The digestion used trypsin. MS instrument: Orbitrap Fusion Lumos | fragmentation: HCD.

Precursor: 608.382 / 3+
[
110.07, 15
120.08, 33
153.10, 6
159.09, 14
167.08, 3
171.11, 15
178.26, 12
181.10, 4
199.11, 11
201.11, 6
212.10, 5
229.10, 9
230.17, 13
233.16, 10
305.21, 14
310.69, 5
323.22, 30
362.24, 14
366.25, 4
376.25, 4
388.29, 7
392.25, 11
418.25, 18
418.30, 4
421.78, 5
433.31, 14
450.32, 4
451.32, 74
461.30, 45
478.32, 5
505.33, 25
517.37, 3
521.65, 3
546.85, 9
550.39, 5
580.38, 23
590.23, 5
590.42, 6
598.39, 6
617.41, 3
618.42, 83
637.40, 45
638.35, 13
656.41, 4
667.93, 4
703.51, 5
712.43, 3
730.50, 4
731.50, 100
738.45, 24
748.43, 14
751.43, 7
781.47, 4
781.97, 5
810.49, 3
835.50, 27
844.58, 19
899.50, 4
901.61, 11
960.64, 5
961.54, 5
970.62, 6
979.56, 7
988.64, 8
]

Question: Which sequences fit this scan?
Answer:
1. (+304.21)-SLLLIGSPTWK(+304.21) | 99%

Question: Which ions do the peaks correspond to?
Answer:
immonium W: 159.09
internal-IG: 171.11
internal-PT-H2O: 181.10
internal-PT: 199.11
cleaved tag: 305.21
y2-NH3(2+): 310.69
b1: 392.25
y4(2+): 418.25
y1-H2O: 433.31
y1: 451.32
b2: 505.33
a3: 590.42
b3: 618.42
y2: 637.40
a4: 703.51
b4: 731.50
y3: 738.45
y4: 835.50
b5: 844.58
b6: 901.61
a7: 960.64
y6-H2O: 961.54
b7-H2O: 970.62
y6: 979.56
b7: 988.64

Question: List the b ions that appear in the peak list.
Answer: b1, b2, b3, b4, b5, b6 and b7.